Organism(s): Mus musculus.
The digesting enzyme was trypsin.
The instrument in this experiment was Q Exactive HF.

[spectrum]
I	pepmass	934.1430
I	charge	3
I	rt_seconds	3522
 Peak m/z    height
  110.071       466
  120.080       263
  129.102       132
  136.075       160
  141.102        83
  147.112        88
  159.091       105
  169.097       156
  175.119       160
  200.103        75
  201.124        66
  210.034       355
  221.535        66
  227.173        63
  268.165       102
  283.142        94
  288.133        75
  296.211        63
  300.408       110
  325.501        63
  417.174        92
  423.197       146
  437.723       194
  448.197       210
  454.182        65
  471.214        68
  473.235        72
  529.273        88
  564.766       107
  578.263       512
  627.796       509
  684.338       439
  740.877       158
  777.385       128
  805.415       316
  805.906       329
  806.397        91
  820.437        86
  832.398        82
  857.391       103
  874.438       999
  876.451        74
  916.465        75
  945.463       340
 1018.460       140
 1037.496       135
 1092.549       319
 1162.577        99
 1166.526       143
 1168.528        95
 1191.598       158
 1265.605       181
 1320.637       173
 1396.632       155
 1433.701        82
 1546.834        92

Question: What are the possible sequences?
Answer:
  YFHLNDDLHVLIEVFAPPAEAYAR	99%

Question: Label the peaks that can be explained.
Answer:
immonium H 110.07
immonium F 120.08
immonium Y 136.08
AP-CO internal 141.10
AP internal 169.10
y1 175.12
LI internal 227.17
a2 283.14
y8²⁺ 437.72
b3 448.20
y9²⁺ 473.24
b9²⁺ 578.26
b10²⁺ 627.80
b11²⁺ 684.34
b12²⁺ 740.88
y7 777.39
y8 874.44
y9 945.46
b8 1018.46
y10 1092.55
y11 1191.60
y12 1320.64
y14 1546.83

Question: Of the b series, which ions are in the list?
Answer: b3, b8, b9, b10, b11 and b12.

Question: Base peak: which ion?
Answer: m/z 874.438 corresponds to y8, i.e. the last 8 residues (PPAEAYAR), charge 1+.